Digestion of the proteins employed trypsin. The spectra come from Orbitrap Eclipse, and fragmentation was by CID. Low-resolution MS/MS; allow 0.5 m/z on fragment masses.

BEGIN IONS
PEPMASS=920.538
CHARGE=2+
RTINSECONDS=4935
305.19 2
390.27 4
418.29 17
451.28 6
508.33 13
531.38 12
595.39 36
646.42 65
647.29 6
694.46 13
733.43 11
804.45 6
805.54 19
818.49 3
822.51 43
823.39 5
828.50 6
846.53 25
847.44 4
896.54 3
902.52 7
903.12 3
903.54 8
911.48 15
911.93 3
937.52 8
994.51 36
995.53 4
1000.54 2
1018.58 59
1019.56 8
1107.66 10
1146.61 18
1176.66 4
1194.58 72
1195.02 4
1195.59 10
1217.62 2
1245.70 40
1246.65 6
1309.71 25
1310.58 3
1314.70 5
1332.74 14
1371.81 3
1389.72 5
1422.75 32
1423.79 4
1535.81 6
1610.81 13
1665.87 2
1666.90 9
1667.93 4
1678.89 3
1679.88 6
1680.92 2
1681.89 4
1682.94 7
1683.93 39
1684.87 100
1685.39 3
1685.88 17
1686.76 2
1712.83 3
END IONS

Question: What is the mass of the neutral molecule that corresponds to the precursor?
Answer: Evaluating 2 × (m/z − 1.00728) gives 1839.061 Da.

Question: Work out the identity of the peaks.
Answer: 1194.58 y9; 646.42 b3; 1018.58 b7; 822.51 y5; 1245.70 b9; 595.39 y3; 994.51 y7; 1422.75 y11; 1309.71 y10; 846.53 b5; 805.54 y5-NH3; 1146.61 b8; 418.29 b1; 911.48 precursor-H2O 2+; 1332.74 b10; 508.33 y2; 694.46 y4; 531.38 b2; 733.43 b4; 1107.66 y8; 1019.56 b7 M+1; 903.54 b6; 937.52 y6; 828.50 b5-H2O; 451.28 y1; 647.29 b3 M+1; 804.45 y5-H2O; 1246.65 b9 M+1; 823.39 y5 M+1; 1314.70 b10-H2O; 1389.72 b11; 390.27 a1; 1423.79 y11 M+1; 1176.66 y9-H2O; 995.53 y7 M+1; 847.44 b5 M+1; 818.49 a5; 1310.58 y10 M+1; 1371.81 b11-H2O; 1217.62 a9; 1000.54 b7-H2O

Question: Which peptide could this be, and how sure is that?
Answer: (tmtpro)-LLDSLGDQVSGK(tmtpro)
Probability correct: 99%

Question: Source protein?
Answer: MucB/RseB N-terminal domain-containing protein (KY5_4729, A0A291QE18), residues 369 to 380.